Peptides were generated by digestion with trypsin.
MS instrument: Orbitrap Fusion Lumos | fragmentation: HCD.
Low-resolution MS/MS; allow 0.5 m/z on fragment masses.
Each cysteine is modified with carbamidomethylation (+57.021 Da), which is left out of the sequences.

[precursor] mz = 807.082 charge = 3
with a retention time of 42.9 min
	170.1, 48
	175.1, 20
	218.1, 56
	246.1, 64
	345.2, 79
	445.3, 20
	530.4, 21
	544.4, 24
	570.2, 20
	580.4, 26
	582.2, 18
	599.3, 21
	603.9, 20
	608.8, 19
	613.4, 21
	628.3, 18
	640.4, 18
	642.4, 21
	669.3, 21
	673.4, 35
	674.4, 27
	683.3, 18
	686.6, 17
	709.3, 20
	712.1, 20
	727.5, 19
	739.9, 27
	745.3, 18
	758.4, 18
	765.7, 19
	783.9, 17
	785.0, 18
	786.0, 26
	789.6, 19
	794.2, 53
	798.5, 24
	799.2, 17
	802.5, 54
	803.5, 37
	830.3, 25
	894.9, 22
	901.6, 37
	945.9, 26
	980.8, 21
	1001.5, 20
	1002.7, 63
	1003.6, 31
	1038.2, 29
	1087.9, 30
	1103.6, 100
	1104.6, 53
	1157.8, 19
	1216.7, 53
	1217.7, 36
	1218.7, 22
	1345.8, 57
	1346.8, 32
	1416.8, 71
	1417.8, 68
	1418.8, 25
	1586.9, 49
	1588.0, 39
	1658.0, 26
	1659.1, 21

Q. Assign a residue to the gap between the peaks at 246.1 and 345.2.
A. gap=99.1; residue=valine (V); residue mass=99.1

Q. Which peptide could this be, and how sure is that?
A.
* NMVNATMAGLAELTTVEEVAAKR: firm

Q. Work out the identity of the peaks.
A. 175.1 = y1, 218.1 = a2, 246.1 = b2, 345.2 = b3, 445.3 = y4, 530.4 = b5, 544.4 = y5, 608.8 = y11²⁺, 613.4 = b6-H2O, 673.4 = y6, 709.3 = b14²⁺ or y13²⁺, 745.3 = b7-NH3, 765.7 = y14²⁺, 785.0 = y15-H2O²⁺, 794.2 = y15²⁺, 802.5 = y7, 894.9 = y17²⁺, 901.6 = y8, 945.9 = y18²⁺, 1002.7 = y9, 1038.2 = y20²⁺, 1087.9 = y21²⁺, 1103.6 = y10, 1104.6 = y10 13C, 1216.7 = y11, 1217.7 = y11 13C, 1345.8 = y12, 1346.8 = y12 13C, 1416.8 = y13, 1417.8 = y13 13C, 1586.9 = y15, 1588.0 = y15 13C, 1658.0 = y16, 1659.1 = y16 13C

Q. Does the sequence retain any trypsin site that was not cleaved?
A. Missed sites: 1, after K22.